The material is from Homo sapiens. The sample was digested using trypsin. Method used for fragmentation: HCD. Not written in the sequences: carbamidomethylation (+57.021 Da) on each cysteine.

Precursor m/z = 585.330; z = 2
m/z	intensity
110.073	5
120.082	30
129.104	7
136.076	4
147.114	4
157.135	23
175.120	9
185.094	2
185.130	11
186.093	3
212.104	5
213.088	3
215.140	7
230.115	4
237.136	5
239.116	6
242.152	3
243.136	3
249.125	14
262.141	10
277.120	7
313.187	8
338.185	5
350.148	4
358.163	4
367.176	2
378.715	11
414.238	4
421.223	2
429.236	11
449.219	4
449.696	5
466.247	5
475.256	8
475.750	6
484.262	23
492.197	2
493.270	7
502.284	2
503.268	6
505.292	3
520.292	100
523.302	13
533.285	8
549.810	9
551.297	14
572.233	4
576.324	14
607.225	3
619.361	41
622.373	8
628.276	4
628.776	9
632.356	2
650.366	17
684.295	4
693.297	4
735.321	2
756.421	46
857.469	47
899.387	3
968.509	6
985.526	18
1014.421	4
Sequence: ALQTHVPTFR (99%)
Mods: none
Chemical formula: C53H84N16O14
Theoretical neutral mass: 1168.6353 Da
Intensity explained: 81%
Bond coverage: 7 of 9
From protein: Radial spoke head 14 homolog (RSPH14, Q9UHP6)
Residues: 308-317
Precursor neutral mass: 1168.645 Da
Residues the ladder does not order: P7-F9
Matched peaks: 110.073 -> H immonium, 120.082 -> F immonium, 157.135 -> a2, 175.120 -> y1, 185.130 -> b2, 212.104 -> int(QT-H2O), 230.115 -> int(QT), 237.136 -> int(HV), 239.116 -> int(TH), 242.152 -> int(LQ), 249.125 -> int(TF), 313.187 -> b3, 338.185 -> int(THV), 367.176 -> int(QTH), 378.715 -> y6(2+), 414.238 -> b4, 429.236 -> y7(2+), 466.247 -> int(QTHV), 484.262 -> y8-H2O(2+), 493.270 -> y8(2+), 502.284 -> y4-H2O, 503.268 -> y4-NH3, 520.292 -> y4, 523.302 -> a5, 533.285 -> b5-H2O, 549.810 -> y9(2+), 551.297 -> b5, 576.324 -> prec-H2O(2+), 619.361 -> y5, 622.373 -> a6, 632.356 -> b6-H2O, 650.366 -> b6, 756.421 -> y6, 857.469 -> y7, 968.509 -> y8-NH3, 985.526 -> y8